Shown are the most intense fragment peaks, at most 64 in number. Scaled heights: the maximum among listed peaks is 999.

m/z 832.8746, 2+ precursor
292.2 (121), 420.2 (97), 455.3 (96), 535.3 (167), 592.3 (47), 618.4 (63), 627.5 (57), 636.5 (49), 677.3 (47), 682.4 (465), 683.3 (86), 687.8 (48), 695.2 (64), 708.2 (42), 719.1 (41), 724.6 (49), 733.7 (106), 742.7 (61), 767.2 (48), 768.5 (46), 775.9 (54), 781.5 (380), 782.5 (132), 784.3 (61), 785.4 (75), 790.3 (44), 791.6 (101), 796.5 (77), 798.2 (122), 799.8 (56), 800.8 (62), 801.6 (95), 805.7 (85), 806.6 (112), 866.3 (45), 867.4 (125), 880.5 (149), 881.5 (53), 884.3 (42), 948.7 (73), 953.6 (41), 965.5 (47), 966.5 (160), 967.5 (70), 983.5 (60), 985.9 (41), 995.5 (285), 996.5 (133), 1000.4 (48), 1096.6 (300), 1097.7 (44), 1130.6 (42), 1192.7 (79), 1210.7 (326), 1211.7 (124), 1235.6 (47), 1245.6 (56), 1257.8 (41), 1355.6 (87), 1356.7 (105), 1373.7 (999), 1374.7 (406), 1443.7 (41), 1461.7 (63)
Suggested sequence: YQYNTDVVFDSEGK [99%]
PTMs: none
Precursor error: -1.2 ppm
Peak identities: y4 (420.2); y5 +D (535.3); y6 +F (682.4); y7 +V (781.5); y8 +V (880.5); y9 +D (995.5); y10 +T (1096.6); y11 +N (1210.7); y12 +Y (1373.7); b2 +YQ (292.2); b3 +Y (455.3); b6 +NTD (785.4); b8 +VV (983.5); b9 +F (1130.6); b10 +D (1245.6); b12 +SE (1461.7); y11-H2O (1192.7); y12-NH3 (1356.7); b6-NH3 (768.5); b7-NH3 (867.4); b8-H2O (965.5); b8-NH3 (966.5); b12-H2O (1443.7); y6 iso1 (683.3); y7 iso1 (782.5); y8 iso1 (881.5); b8-NH3 iso1 (967.5); y9 iso1 (996.5); y10 iso1 (1097.7); y11 iso1 (1211.7); y12 iso1 (1374.7)

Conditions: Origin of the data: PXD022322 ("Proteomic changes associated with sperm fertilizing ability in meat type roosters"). The sample was prepared from Gallus gallus. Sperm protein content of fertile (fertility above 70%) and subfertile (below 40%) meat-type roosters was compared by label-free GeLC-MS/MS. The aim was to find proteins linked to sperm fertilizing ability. Sample details: material: spermatozoa. The sample was digested using trypsin. Note that the instrument was LTQ Orbitrap Velos. Fragments were measured at unit resolution, so match them within 0.5 m/z.